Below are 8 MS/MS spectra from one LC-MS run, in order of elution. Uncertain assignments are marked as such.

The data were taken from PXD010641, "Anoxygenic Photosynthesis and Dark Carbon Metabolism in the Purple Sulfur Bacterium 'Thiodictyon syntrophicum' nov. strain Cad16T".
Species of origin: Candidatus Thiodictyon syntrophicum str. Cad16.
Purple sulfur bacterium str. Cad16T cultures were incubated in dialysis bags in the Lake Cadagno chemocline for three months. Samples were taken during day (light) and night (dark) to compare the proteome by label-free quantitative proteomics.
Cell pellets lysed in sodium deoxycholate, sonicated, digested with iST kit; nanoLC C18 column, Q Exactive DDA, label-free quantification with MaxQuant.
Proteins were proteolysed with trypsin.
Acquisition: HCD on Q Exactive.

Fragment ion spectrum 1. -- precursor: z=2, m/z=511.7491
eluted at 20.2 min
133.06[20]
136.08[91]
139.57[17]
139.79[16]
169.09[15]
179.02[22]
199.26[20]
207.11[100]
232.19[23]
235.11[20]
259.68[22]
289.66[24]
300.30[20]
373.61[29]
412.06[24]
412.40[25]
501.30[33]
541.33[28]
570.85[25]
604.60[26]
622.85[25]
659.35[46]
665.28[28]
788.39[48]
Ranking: {"AYEDQIQR": "weak"}
Ion assignments:
133.06[20] = ?
136.08[91] = Y immonium
139.57[17] = ?
139.79[16] = ?
169.09[15] = ?
179.02[22] = ?
199.26[20] = ?
207.11[100] = a2+
232.19[23] = ?
235.11[20] = b2+
259.68[22] = ?
289.66[24] = ?
300.30[20] = ?
373.61[29] = ?
412.06[24] = ?
412.40[25] = ?
501.30[33] = ?
541.33[28] = ?
570.85[25] = ?
604.60[26] = ?
622.85[25] = ?
659.35[46] = y5+
665.28[28] = ?
788.39[48] = y6+

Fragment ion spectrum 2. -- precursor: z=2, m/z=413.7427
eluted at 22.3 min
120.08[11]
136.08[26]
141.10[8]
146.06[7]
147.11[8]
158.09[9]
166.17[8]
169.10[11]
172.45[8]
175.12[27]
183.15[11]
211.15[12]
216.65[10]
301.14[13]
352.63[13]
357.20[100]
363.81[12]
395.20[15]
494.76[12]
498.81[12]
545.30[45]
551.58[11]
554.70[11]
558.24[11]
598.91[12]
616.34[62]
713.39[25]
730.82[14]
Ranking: {"LPAEQIR": "moderate"}
Ion assignments:
120.08[11] = ?
136.08[26] = ?
141.10[8] = internal PA-CO
146.06[7] = ?
147.11[8] = ?
158.09[9] = y1-NH3+
166.17[8] = ?
169.10[11] = internal PA
172.45[8] = ?
175.12[27] = y1+
183.15[11] = a2+
211.15[12] = b2+
216.65[10] = ?
301.14[13] = ?
352.63[13] = ?
357.20[100] = y6++
363.81[12] = ?
395.20[15] = ?
494.76[12] = ?
498.81[12] = ?
545.30[45] = y4+
551.58[11] = ?
554.70[11] = ?
558.24[11] = ?
598.91[12] = ?
616.34[62] = y5+
713.39[25] = y6+
730.82[14] = ?

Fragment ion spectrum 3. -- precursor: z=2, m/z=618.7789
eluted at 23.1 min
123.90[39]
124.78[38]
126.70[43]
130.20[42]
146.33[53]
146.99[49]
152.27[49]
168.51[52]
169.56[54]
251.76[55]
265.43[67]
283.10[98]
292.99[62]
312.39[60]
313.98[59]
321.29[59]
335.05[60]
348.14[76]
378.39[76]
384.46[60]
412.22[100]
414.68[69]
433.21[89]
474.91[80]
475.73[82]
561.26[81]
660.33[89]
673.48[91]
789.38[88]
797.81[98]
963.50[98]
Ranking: {"EGNFEVQGGDGK": "strong"}
Modified residues: none
Elemental formula: C51H77N15O21
Mass error: +1.1 ppm
Protein match: Heat-shock protein (THSYN_11770, A0A2K8U7K3)
Protein positions: 38-49
Organism: Candidatus Thiodictyon
Ion assignments:
123.90[39] = ?
124.78[38] = ?
126.70[43] = ?
130.20[42] = ?
146.33[53] = ?
146.99[49] = ?
152.27[49] = ?
168.51[52] = ?
169.56[54] = ?
251.76[55] = ?
265.43[67] = ?
283.10[98] = b3-H2O+
292.99[62] = ?
312.39[60] = ?
313.98[59] = ?
321.29[59] = ?
335.05[60] = ?
348.14[76] = ?
378.39[76] = ?
384.46[60] = ?
412.22[100] = ?
414.68[69] = ?
433.21[89] = y5+
474.91[80] = ?
475.73[82] = ?
561.26[81] = y6+
660.33[89] = y7+
673.48[91] = ?
789.38[88] = y8+
797.81[98] = ?
963.50[98] = ?

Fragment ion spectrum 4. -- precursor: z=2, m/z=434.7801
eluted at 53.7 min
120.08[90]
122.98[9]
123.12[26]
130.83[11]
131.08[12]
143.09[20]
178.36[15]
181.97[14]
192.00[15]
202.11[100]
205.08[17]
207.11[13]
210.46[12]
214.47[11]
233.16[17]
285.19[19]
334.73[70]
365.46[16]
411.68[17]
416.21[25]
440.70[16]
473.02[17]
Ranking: unknown

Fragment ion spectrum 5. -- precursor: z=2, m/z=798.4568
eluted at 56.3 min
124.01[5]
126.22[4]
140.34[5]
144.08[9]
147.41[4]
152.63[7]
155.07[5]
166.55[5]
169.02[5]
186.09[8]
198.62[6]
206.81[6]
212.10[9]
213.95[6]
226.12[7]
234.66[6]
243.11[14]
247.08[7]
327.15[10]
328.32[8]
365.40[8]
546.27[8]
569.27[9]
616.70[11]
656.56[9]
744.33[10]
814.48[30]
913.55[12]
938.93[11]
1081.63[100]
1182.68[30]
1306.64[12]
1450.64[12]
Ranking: {"AIASATPAVGTAPLTVR": "strong"}
Modified residues: none
Elemental formula: C70H122N20O22
Mass error: -3.3 ppm
Protein match: PKD domain-containing protein (THSYN_14495, A0A2K8U8X0)
Protein positions: 539-555
Organism: Candidatus Thiodictyon
Ion assignments:
124.01[5] = ?
126.22[4] = ?
140.34[5] = ?
144.08[9] = ?
147.41[4] = ?
152.63[7] = ?
155.07[5] = ?
166.55[5] = ?
169.02[5] = ?
186.09[8] = ?
198.62[6] = ?
206.81[6] = ?
212.10[9] = ?
213.95[6] = ?
226.12[7] = ?
234.66[6] = ?
243.11[14] = ?
247.08[7] = ?
327.15[10] = ?
328.32[8] = ?
365.40[8] = ?
546.27[8] = ?
569.27[9] = ?
616.70[11] = ?
656.56[9] = ?
744.33[10] = ?
814.48[30] = y8+
913.55[12] = y9+
938.93[11] = ?
1081.63[100] = y11+
1182.68[30] = y12+
1306.64[12] = ?
1450.64[12] = ?

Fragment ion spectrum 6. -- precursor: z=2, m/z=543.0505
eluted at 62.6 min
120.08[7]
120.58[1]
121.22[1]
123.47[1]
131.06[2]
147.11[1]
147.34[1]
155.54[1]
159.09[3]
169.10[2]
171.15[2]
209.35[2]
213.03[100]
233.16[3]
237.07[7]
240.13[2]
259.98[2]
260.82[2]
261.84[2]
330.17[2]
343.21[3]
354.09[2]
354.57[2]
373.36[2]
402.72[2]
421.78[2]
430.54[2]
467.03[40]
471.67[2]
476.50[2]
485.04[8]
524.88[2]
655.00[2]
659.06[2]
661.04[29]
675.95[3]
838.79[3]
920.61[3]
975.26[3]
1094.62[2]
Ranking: none found

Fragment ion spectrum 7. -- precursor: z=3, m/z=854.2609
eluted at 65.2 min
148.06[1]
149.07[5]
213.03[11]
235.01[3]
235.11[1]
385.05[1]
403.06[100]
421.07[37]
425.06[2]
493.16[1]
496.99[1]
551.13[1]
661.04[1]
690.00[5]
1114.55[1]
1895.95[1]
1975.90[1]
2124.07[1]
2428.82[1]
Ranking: none found

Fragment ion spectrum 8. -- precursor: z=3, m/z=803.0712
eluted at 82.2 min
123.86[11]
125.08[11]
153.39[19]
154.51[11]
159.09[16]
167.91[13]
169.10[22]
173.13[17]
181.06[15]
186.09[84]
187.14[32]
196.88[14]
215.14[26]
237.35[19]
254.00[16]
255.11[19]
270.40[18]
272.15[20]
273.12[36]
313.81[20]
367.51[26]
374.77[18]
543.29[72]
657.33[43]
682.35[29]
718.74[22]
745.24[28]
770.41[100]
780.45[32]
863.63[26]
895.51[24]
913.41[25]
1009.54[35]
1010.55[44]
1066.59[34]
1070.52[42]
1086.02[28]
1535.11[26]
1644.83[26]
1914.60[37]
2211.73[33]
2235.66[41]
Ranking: {"GQIQGGVLDGPLAMDNAINPEAAR": "weak"}
Ion assignments:
123.86[11] = ?
125.08[11] = ?
153.39[19] = ?
154.51[11] = ?
159.09[16] = ?
167.91[13] = ?
169.10[22] = ?
173.13[17] = ?
181.06[15] = ?
186.09[84] = b2+
187.14[32] = ?
196.88[14] = ?
215.14[26] = ?
237.35[19] = ?
254.00[16] = ?
255.11[19] = ?
270.40[18] = ?
272.15[20] = y5++
273.12[36] = ?
313.81[20] = ?
367.51[26] = ?
374.77[18] = ?
543.29[72] = y5+
657.33[43] = y6+
682.35[29] = ?
718.74[22] = ?
745.24[28] = ?
770.41[100] = y7+
780.45[32] = ?
863.63[26] = ?
895.51[24] = ?
913.41[25] = ?
1009.54[35] = ?
1010.55[44] = ?
1066.59[34] = ?
1070.52[42] = y10+
1086.02[28] = ?
1535.11[26] = ?
1644.83[26] = ?
1914.60[37] = ?
2211.73[33] = ?
2235.66[41] = ?